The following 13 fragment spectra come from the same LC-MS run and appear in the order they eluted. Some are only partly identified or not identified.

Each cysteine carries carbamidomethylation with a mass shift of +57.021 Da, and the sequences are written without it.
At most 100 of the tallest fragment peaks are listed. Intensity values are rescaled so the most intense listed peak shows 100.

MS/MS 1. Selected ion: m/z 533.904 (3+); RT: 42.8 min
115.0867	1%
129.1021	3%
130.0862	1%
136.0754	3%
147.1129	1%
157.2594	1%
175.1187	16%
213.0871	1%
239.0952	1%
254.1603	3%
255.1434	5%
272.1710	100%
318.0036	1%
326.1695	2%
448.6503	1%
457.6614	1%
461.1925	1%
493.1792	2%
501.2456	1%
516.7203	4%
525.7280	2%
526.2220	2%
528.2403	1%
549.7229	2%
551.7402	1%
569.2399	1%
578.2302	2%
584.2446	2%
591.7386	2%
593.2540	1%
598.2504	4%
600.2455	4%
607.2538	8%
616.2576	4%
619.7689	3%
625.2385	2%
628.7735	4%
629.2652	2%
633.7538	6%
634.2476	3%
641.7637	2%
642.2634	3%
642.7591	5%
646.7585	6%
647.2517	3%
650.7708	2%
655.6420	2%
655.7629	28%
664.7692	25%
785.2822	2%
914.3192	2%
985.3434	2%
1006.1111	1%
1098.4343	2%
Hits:
1. ETLAEKPNEYDPR and a calcium ion in place of two protons (+37.947 Da), position not fixed by the fragments 0.90
Peak labels: 136.0754 [imm. Y] | 175.1187 [y1] | 213.0871 [b2-H2O] | 254.1603 [y2-H2O] | 255.1434 [y2-NH3] | 272.1710 [y2] | 326.1695 [b3-H2O] | 501.2456 [y8-NH3(2+)] | 516.7203 [b9-H2O(2+)] | 525.7280 [b9(2+)] | 584.2446 [y9-H2O(2+)] | 593.2540 [y9(2+)] | 598.2504 [b10-H2O(2+)] | 607.2538 [b10(2+)] | 619.7689 [y10-H2O(2+)] | 628.7735 [y10(2+)] | 655.7629 [b11-H2O(2+)] | 664.7692 [b11(2+)]

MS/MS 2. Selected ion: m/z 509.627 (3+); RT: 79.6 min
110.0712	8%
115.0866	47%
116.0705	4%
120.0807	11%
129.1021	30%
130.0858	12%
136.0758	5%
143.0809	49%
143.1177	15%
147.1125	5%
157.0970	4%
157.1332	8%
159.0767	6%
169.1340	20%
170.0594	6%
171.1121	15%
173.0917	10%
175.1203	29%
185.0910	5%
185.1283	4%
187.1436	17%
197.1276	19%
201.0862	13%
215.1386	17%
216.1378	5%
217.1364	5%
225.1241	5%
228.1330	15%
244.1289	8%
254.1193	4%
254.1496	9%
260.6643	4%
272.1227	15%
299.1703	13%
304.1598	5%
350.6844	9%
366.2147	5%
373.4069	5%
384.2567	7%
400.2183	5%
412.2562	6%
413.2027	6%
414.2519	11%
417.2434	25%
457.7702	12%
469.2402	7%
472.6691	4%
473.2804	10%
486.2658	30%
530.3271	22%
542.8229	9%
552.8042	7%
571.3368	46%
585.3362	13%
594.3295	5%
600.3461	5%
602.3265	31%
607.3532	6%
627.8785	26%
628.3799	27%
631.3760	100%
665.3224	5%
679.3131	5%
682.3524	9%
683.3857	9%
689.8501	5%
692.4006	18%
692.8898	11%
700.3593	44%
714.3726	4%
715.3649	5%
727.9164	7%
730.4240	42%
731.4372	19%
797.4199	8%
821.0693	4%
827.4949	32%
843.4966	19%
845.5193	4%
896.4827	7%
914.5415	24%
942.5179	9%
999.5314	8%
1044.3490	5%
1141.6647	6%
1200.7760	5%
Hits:
1. AAELGGIAIKEALNR via the M+1 peak 0.90
Peak labels: 115.0866 [a2] | 143.0809 [b2] | 175.1203 [y1] | 228.1330 [internal LGG] | 244.1289 [a3] | 272.1227 [b3] | 299.1703 [internal ALN] | 457.7702 [y8(2+)] | 473.2804 [y4] | 542.8229 [y10(2+)] | 571.3368 [y11(2+)] | 594.3295 [b7-H2O] | 602.3265 [y5] | 627.8785 [y12(2+)] | 628.3799 [y12(2+) iso1] | 692.4006 [y13(2+)] | 727.9164 [y14(2+)] | 730.4240 [y6] | 843.4966 [y7] | 914.5415 [y8] | 1141.6647 [y11]
Apparently also in the isolation window: SKGNVVDPVTLIER, charge 3, m/z 509.62; its peaks: 304.1598 [y2] | 417.2434 [y3] | 486.2658 [b5] | 530.3271 [y4] | 585.3362 [b6] | 631.3760 [y5] | 700.3593 [b7] | 827.4949 [y7] | 896.4827 [b9] | 942.5179 [y8]

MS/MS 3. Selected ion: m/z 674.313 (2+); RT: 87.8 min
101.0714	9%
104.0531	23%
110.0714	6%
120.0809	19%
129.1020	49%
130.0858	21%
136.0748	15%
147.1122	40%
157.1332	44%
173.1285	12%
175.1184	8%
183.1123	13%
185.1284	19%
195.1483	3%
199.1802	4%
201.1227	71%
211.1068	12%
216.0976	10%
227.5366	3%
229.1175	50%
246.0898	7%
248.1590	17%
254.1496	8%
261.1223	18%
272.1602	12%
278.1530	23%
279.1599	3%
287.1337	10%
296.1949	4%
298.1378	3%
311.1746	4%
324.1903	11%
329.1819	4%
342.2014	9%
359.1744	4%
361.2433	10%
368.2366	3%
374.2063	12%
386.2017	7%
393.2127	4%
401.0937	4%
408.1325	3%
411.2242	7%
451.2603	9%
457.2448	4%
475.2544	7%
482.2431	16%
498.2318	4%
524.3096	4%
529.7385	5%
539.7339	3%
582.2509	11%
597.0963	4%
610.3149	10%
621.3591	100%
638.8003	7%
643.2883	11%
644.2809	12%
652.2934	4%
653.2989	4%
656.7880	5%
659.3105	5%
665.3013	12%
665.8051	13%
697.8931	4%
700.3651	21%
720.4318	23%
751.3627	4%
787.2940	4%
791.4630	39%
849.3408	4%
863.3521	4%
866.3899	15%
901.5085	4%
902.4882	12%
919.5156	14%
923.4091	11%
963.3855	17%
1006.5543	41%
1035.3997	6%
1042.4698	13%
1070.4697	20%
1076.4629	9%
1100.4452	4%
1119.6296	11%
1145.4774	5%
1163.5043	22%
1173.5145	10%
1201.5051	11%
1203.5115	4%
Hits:
1. ALSLNETDGFMK, carrying a sodium ion in place of a proton (+21.982 Da) at an undetermined site 0.90
Peak labels: 104.0531 [imm. M] | 120.0809 [imm. F] | 129.1020 [y1-H2O] | 130.0858 [y1-NH3] | 147.1122 [y1] | 157.1332 [a2] | 185.1284 [b2] | 254.1496 [b3-H2O] | 261.1223 [y2-NH3] | 272.1602 [b3] | 278.1530 [y2] | 482.2431 [y4] | 529.7385 [y9-H2O(2+)] | 582.2509 [y10(2+)] | 638.8003 [y11(2+)] | 665.3013 [precursor-H2O(2+)] | 665.8051 [precursor-NH3(2+)] | 751.3627 [b7] | 849.3408 [y7] | 866.3899 [b8] | 923.4091 [b9] | 963.3855 [y8] | 1070.4697 [b10] | 1076.4629 [y9] | 1145.4774 [y10-H2O] | 1163.5043 [y10] | 1173.5145 [a11] | 1201.5051 [b11]

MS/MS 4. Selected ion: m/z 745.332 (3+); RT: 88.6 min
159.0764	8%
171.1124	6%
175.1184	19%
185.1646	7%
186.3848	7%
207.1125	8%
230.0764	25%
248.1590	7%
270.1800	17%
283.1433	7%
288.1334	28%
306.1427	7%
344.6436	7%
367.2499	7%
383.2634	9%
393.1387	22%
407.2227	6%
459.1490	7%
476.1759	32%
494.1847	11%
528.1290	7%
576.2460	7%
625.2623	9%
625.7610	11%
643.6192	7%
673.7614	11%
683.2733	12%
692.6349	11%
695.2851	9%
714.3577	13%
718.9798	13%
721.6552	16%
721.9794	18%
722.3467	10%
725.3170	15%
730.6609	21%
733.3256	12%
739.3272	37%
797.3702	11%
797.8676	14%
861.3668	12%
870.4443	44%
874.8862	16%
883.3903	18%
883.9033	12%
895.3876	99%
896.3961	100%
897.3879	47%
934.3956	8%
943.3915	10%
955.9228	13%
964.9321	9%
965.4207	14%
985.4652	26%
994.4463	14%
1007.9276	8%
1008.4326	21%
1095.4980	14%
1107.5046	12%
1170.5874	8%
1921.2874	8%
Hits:
1. ASFYGDLGTNGKDGVQFYTR and a calcium ion in place of two protons (+37.947 Da), position not fixed by the fragments 0.40
Peak labels: 159.0764 [b2] | 175.1184 [y1] | 288.1334 [b3-H2O] | 306.1427 [b3] | 407.2227 [y6(2+)] | 625.2623 [b12(2+)] | 625.7610 [b12(2+) iso1] | 643.6192 [y17(3+)] | 673.7614 [b13-H2O(2+)] | 714.3577 [y5] | 721.6552 [y19(3+)] | 739.3272 [precursor-H2O(3+)] | 870.4443 [y7] | 874.8862 [y16-NH3(2+)] | 883.3903 [y16(2+)] | 955.9228 [y17-H2O(2+)] | 964.9321 [y17(2+)] | 985.4652 [y8] | 1170.5874 [y10]

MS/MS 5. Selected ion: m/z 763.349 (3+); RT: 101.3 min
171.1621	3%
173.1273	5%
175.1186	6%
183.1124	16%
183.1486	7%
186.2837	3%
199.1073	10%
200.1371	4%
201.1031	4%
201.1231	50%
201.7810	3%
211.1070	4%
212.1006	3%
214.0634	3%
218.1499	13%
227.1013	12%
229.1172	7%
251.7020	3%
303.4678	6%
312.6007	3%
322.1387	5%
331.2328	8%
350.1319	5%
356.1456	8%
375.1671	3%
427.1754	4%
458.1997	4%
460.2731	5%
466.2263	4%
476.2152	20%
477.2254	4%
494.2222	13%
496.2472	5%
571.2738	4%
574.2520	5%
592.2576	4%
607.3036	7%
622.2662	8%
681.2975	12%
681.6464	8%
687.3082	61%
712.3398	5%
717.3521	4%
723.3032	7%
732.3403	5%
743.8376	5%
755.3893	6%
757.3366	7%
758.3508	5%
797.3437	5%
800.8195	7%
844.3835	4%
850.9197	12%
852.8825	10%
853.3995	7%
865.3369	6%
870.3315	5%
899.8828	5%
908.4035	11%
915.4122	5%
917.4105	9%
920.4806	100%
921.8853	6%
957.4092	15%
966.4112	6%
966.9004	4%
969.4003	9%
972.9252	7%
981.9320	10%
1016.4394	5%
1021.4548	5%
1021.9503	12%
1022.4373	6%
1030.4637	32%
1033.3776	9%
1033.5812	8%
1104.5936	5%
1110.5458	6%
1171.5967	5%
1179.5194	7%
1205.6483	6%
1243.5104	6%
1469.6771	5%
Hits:
1. EVPEEFAPGISKEDFDEIAK plus a calcium ion in place of two protons (+37.947 Da), site not determined 0.40
Peak labels: 200.1371 [y2-H2O] | 201.1231 [a2] | 211.1070 [b2-H2O] | 218.1499 [y2] | 229.1172 [b2] | 331.2328 [y3] | 356.1456 [internal PEE] | 460.2731 [y4] | 574.2520 [internal PEEFA] | 687.3082 [y18(3+)] | 743.8376 [y13(2+)] | 757.3366 [precursor-H2O(3+)] | 844.3835 [y15-NH3(2+)] | 852.8825 [y15(2+)] | 908.4035 [y16-H2O(2+)] | 917.4105 [y16(2+)] | 972.9252 [y17-H2O(2+)] | 981.9320 [y17(2+)] | 1021.4548 [y18-H2O(2+)] | 1021.9503 [y18-NH3(2+)] | 1030.4637 [y18(2+)]

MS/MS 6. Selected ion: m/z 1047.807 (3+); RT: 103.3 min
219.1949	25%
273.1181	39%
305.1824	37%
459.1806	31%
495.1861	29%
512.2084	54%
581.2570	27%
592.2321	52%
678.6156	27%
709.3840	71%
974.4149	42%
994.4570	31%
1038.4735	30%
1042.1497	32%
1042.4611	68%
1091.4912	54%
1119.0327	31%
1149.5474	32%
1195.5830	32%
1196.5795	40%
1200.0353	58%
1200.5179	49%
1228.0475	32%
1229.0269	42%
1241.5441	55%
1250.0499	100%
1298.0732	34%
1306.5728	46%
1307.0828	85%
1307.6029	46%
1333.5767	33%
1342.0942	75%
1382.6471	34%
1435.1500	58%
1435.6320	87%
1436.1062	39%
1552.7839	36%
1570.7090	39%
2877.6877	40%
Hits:
1. SGQGEALTTDNAILYGMADENKDYQLTGK and a potassium ion in place of a proton (+37.956 Da), position not fixed by the fragments 0.40
Peak labels: 273.1181 [b3] | 305.1824 [y3] | 459.1806 [b5] | 512.2084 [b6-H2O] | 709.3840 [y6] | 1091.4912 [y19(2+)] | 1195.5830 [y10] | 1196.5795 [y10 iso1] | 1250.0499 [y22(2+)] | 1298.0732 [y23-NH3(2+)] | 1435.1500 [y26(2+)]

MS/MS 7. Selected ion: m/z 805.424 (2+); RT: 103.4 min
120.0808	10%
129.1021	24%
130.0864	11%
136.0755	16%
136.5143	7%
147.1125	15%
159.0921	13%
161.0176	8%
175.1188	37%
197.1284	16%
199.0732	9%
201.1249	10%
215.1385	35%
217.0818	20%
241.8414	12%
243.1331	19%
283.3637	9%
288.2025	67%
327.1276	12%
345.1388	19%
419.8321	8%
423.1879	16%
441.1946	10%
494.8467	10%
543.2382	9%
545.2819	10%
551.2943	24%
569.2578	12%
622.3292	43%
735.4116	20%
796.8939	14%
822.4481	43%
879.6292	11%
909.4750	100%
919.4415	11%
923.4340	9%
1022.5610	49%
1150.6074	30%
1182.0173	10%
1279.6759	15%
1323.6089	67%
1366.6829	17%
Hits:
1. ELSEQLSSLAGYGVR via the M+1 peak 0.90
Peak labels: 136.0755 [imm. Y] | 175.1188 [y1] | 201.1249 [internal LS] | 215.1385 [a2] | 217.0818 [internal SE] | 243.1331 [b2] | 327.1276 [internal SEQ-H2O] | 345.1388 [internal SEQ] | 441.1946 [b4-H2O] | 551.2943 [y5] | 569.2578 [b5-H2O] | 622.3292 [y6] | 735.4116 [y7] | 822.4481 [y8] | 909.4750 [y9] | 1022.5610 [y10] | 1150.6074 [y11] | 1279.6759 [y12] | 1366.6829 [y13]

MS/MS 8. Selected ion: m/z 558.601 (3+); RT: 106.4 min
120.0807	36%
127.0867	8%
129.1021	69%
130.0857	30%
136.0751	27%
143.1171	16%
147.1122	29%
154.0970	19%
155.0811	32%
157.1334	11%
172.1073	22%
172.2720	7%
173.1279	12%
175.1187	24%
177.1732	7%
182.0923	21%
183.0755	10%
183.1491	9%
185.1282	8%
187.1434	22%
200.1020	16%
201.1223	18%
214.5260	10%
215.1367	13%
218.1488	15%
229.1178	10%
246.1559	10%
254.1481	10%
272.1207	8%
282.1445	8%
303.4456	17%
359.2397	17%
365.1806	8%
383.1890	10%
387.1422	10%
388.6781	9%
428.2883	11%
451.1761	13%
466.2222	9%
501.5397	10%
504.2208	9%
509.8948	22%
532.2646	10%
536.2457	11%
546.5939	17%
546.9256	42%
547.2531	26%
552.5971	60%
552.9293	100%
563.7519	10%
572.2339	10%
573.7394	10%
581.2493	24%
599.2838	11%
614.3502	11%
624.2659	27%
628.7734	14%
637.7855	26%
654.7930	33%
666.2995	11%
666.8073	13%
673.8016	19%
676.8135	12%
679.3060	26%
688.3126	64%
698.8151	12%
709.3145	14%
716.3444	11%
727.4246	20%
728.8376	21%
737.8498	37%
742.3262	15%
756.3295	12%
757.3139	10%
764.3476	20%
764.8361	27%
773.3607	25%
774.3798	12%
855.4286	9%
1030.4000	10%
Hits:
1. QAVTIIEEQFQAMK plus a calcium ion in place of two protons (+37.947 Da), site not determined 0.40
Peak labels: 120.0807 [imm. F] | 129.1021 [y1-H2O] | 130.0857 [y1-NH3] | 147.1122 [y1] | 172.1073 [a2] | 182.0923 [b2-H2O] | 183.0755 [b2-NH3] | 200.1020 [b2] | 282.1445 [b3-NH3] | 383.1890 [b4-NH3] | 552.5971 [precursor-H2O(3+)] | 552.9293 [precursor-NH3(3+)] | 572.2339 [y9-H2O(2+)] | 581.2493 [y9(2+)] | 637.7855 [y10(2+)] | 679.3060 [y11-H2O(2+)] | 688.3126 [y11(2+)] | 728.8376 [y12-H2O(2+)] | 737.8498 [y12(2+)] | 773.3607 [y13(2+)] | 1030.4000 [y8-H2O]

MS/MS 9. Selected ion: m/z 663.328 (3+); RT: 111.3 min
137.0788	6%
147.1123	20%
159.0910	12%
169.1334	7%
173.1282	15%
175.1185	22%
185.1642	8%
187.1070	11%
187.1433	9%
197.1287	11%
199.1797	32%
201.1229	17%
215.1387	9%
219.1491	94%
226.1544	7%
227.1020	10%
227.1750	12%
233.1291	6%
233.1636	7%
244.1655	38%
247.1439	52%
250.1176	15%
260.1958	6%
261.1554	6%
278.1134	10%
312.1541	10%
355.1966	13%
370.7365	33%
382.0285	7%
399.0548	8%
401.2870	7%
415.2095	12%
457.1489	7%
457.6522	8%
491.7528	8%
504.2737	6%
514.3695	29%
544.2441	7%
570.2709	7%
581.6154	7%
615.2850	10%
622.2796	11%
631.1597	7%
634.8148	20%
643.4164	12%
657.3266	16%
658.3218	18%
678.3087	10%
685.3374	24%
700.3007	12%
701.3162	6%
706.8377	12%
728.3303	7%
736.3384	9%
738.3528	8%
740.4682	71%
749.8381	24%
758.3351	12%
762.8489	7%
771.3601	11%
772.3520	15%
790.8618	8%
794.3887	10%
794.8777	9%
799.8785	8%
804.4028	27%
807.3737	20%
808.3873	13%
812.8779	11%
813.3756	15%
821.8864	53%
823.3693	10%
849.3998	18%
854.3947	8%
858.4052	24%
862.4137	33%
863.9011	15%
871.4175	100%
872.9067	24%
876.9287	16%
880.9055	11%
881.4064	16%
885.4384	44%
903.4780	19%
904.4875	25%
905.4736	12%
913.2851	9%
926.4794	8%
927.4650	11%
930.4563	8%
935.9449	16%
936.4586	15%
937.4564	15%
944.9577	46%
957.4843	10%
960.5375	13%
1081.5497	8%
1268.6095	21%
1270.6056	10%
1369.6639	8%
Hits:
1. VFVTEVQAESVQFLEPK and a calcium ion in place of two protons (+37.947 Da), position not fixed by the fragments 0.90
Peak labels: 147.1123 [y1] | 187.1070 [y3(2+)] | 219.1491 [a2] | 226.1544 [y2-H2O] | 244.1655 [y2] | 247.1439 [b2] | 355.1966 [y3-H2O] | 657.3266 [precursor-H2O(3+)] | 706.8377 [y12(2+)] | 762.8489 [y13-NH3(2+)] | 771.3601 [y13(2+)] | 812.8779 [y14-H2O(2+)] | 813.3756 [y14-NH3(2+)] | 821.8864 [y14(2+)] | 862.4137 [y15-H2O(2+)] | 871.4175 [y15(2+)] | 935.9449 [y16-H2O(2+)] | 944.9577 [y16(2+)]

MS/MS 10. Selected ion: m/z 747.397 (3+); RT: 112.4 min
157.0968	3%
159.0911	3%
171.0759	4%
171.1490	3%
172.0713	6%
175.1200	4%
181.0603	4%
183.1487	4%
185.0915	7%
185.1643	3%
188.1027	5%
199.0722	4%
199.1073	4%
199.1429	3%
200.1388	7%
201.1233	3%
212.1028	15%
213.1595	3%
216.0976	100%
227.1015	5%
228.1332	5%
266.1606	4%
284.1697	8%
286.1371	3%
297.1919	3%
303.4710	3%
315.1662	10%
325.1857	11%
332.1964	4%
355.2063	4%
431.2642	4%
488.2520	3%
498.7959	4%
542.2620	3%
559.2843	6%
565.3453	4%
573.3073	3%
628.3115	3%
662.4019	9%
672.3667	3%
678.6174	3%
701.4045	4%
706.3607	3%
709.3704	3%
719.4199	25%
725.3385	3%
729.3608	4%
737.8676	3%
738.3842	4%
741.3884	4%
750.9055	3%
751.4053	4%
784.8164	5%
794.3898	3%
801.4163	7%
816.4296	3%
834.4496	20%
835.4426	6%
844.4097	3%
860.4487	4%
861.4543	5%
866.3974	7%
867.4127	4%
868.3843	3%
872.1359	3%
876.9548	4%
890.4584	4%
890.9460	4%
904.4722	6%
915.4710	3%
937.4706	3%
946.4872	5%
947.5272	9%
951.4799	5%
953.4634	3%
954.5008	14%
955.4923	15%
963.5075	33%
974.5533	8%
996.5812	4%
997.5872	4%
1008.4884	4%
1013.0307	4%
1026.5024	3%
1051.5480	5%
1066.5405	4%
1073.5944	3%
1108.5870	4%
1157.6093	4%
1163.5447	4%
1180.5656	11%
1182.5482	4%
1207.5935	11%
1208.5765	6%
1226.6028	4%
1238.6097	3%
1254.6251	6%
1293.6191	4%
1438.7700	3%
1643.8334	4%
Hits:
1. TNVPNIYAIGDIIDGPPLAHK, carrying a sodium ion in place of a proton (+21.982 Da) at an undetermined site 0.90
Peak labels: 188.1027 [a2] | 199.0722 [b2-NH3] | 200.1388 [internal NI-CO] | 212.1028 [internal PN] | 216.0976 [b2] | 228.1332 [internal NI] | 266.1606 [y2-H2O] | 284.1697 [y2] | 286.1371 [internal IDG] | 315.1662 [b3] | 325.1857 [internal PNI] | 355.2063 [y3] | 488.2520 [internal PNIY] | 559.2843 [internal PNIYA] | 565.3453 [y5] | 662.4019 [y6] | 672.3667 [internal PNIYAI] | 719.4199 [y7] | 741.3884 [precursor-H2O(3+)] | 801.4163 [y15(2+)] | 816.4296 [y8-H2O] | 834.4496 [y8] | 947.5272 [y9] | 954.5008 [y18-H2O(2+)] | 963.5075 [y18(2+)] | 1013.0307 [y19(2+)] | 1163.5447 [b11-NH3] | 1180.5656 [b11] | 1254.6251 [y12] | 1293.6191 [b12] | 1438.7700 [y14]

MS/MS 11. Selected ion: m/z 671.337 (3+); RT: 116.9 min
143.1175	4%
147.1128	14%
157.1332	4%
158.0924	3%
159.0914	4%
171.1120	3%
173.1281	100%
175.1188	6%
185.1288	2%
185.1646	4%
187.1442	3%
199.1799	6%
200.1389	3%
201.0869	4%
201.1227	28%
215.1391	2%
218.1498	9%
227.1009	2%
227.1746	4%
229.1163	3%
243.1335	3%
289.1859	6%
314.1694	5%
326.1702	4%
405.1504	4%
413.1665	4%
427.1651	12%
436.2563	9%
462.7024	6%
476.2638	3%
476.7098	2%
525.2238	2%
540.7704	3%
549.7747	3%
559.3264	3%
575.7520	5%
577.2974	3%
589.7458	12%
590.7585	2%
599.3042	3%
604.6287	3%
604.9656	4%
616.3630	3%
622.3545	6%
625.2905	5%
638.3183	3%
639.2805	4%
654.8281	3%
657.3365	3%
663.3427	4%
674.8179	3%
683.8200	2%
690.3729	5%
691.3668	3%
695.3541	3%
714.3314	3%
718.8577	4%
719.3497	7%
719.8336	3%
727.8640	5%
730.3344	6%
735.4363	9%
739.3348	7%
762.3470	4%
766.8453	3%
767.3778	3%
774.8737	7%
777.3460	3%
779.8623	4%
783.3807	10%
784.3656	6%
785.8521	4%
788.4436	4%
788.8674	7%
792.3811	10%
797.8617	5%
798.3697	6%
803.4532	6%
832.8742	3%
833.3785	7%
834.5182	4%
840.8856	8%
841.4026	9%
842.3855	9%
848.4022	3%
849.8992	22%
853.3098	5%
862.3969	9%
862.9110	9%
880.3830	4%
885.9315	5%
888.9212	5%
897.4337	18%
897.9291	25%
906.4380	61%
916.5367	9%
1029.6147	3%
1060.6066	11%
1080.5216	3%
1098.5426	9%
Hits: unassigned

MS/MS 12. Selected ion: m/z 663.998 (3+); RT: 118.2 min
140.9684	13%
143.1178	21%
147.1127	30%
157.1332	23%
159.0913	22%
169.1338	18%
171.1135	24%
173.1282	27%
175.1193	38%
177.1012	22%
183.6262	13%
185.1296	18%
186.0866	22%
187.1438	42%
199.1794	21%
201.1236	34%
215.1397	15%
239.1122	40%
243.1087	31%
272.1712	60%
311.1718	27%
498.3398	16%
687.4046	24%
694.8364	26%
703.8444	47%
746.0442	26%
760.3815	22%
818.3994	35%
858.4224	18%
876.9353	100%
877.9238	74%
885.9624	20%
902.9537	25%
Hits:
1. ANGIDIPDDGLALALGGLEK with a calcium ion in place of two protons (+37.947 Da); the site is not settled 0.40
Peak labels: 147.1127 [y1] | 186.0866 [b2] | 243.1087 [b3] | 687.4046 [y7] | 694.8364 [y14-H2O(2+)] | 703.8444 [y14(2+)] | 760.3815 [y15(2+)] | 902.9537 [y18(2+)]

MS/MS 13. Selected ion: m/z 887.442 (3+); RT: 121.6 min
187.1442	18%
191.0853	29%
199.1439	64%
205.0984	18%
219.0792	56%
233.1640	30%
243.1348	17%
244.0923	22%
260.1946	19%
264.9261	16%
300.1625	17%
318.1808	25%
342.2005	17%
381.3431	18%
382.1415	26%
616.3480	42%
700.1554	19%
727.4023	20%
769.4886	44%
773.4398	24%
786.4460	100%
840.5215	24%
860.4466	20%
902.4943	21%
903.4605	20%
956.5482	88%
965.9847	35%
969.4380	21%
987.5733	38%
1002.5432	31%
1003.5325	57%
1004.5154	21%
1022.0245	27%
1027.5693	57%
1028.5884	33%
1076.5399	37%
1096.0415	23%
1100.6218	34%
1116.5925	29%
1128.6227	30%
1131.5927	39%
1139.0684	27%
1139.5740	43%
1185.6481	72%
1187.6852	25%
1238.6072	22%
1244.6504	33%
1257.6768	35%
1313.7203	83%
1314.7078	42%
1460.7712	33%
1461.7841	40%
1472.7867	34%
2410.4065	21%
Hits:
1. M[+15.9949]AYSFLNDDIDIIEKELEQTVR via the M+2 peak 0.80
2. M[+15.9949]AYSFLN[+0.9840]DDIDIIEKELEQTVR via the M+1 peak 0.05
The 1 Da shift has two readings: isotope or deamidation.
Peak labels (best match): 191.0853 [a2] | 219.0792 [b2] | 382.1415 [b3] | 727.4023 [y6-H2O] | 1002.5432 [y8] | 1022.0245 [y17(2+)] | 1131.5927 [y9] | 1139.0684 [y19(2+)] | 1139.5740 [y19(2+) iso1] | 1472.7867 [y12]

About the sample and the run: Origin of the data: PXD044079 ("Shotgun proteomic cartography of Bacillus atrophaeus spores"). The sample is from Bacillus atrophaeus ATCC 9372. The sample: strain: ATCC 9372; material: spores; extract: SDS-PAGE single band, trypsin digest. The protease used was trypsin. Instrument: Q Exactive HF.